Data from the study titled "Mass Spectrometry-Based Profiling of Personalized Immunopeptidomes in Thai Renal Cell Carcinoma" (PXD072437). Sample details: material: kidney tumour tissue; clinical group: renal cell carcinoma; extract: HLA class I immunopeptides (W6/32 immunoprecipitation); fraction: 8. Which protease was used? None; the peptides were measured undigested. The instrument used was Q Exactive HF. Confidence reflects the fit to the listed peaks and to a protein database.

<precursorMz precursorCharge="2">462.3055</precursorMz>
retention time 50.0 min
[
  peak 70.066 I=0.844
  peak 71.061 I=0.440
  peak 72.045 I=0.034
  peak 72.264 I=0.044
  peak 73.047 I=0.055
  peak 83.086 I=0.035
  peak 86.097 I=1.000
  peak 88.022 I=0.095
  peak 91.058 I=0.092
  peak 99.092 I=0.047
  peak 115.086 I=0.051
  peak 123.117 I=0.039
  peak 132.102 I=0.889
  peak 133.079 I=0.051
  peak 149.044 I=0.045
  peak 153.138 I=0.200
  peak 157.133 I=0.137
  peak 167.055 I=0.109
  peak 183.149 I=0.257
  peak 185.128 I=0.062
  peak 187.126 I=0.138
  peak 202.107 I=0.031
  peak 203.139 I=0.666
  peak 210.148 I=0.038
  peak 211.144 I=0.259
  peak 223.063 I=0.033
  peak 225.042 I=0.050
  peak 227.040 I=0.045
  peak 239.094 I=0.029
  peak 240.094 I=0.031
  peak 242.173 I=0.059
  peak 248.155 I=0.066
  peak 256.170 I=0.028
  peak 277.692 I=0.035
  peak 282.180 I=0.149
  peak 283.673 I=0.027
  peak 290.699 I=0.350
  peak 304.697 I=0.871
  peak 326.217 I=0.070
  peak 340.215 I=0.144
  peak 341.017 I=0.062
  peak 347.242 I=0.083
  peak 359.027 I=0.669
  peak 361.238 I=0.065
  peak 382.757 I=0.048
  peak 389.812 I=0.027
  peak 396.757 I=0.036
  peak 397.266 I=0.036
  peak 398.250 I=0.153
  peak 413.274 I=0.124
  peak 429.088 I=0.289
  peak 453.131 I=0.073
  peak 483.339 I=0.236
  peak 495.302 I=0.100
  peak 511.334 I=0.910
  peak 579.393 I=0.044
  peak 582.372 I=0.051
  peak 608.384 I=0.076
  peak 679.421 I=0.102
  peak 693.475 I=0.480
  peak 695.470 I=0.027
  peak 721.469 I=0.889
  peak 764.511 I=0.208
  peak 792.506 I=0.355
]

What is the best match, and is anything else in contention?
GRALIPLAL
Certainty: highly likely, 85%
Close rivals: LQRLPLAL, less likely, 10%
Different peptides fit this precursor.

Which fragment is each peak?
- y1, 132.10
- y2, 203.14
- y4, 413.27
- b4, 398.25
- b5, 511.33
- b5^2+, 256.17
- b6, 608.38
- b6^2+, 304.70
- b7, 721.47
- b7^2+, 361.24
- b8, 792.51
- b8^2+, 396.76
- y2-H2O, 185.13
- a5, 483.34
- a7, 693.48
- a8, 764.51
- internal IP-CO, 183.15
- internal IP, 211.14
- internal PLA, 282.18
- imm. P, 70.07
- imm. L/I, 86.10

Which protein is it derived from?
Protein unc-45 homolog A (UNC45A, Q9H3U1), residues 690 to 698.